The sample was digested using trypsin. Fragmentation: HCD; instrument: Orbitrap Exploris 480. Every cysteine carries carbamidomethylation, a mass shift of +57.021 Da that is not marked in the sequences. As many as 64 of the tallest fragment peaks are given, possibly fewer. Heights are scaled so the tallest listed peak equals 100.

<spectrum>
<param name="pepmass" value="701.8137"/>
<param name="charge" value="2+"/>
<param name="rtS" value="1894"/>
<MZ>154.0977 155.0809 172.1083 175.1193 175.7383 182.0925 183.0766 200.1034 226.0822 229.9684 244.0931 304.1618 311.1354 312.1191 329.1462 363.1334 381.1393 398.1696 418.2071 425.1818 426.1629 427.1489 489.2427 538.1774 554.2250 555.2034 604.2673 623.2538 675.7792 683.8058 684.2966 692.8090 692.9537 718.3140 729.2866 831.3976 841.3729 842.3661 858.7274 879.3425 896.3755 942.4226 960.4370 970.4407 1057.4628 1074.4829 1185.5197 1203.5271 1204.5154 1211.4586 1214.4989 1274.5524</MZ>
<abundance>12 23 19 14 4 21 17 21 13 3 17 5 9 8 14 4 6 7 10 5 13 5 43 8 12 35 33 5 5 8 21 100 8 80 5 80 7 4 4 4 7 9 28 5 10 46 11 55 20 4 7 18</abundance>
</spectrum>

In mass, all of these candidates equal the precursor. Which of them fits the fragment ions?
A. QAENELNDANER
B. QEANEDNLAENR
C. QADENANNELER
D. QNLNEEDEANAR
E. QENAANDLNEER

Answer: A, QAENELNDANER.

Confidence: 0.99
Labelled peaks: y1 175.1193; y2 304.1618; y3 418.2071; y4 489.2427; y5 604.2673; y6 718.3140; y7 831.3976; y8 960.4370; y9 1074.4829; y10 1203.5271; y11 1274.5524; b2 200.1034; b3 329.1462; y8-H2O 942.4226; y9-NH3 1057.4628; y10-H2O 1185.5197; b2-H2O 182.0925; b2-NH3 183.0766; b3-H2O 311.1354; b3-NH3 312.1191; b4-H2O 425.1818; b4-NH3 426.1629; b5-H2O 554.2250; b5-NH3 555.2034; b8-H2O 896.3755; a2 172.1083; precursor-H2O²⁺ 692.8090; EN-H2O internal 226.0822; EN internal 244.0931